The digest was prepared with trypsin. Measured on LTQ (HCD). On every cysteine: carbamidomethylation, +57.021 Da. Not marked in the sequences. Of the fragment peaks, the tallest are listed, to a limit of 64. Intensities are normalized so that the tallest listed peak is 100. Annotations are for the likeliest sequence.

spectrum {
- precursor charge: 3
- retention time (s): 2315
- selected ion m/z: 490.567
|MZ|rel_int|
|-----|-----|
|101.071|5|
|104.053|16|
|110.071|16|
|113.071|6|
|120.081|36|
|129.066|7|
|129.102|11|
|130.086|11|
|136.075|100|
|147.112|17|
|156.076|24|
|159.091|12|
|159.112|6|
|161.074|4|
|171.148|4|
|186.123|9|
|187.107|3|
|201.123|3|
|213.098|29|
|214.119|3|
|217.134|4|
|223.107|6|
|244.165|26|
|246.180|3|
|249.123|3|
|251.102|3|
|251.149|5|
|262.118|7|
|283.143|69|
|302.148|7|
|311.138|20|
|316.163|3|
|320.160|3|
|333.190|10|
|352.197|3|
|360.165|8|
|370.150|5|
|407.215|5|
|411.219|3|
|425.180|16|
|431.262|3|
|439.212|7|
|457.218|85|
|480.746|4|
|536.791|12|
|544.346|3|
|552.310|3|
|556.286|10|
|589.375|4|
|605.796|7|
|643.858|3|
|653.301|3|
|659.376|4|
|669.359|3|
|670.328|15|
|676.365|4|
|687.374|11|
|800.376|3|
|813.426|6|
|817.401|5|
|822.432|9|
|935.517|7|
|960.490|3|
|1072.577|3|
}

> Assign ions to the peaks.
* 147.11 = y1
* 333.19 = y2
* 676.37 = y5
* 813.43 = y6
* 407.22 = y6(2+)
* 960.49 = y7
* 480.75 = y7(2+)
* 605.80 = y9(2+)
* 129.07 = b2
* 129.10 = y1-H2O
* 130.09 = y1-NH3
* 316.16 = y2-NH3
* 101.07 = a2
* 104.05 = imm. M
* 110.07 = imm. H
* 120.08 = imm. F
* 136.08 = imm. Y
* 159.09 = imm. W

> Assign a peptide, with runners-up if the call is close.
AGMSYFHETIWK (0.99)

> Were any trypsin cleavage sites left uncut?
There are none.

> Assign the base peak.
Ion imm. Y is the peak at m/z 136.075: the immonium ion of tyrosine.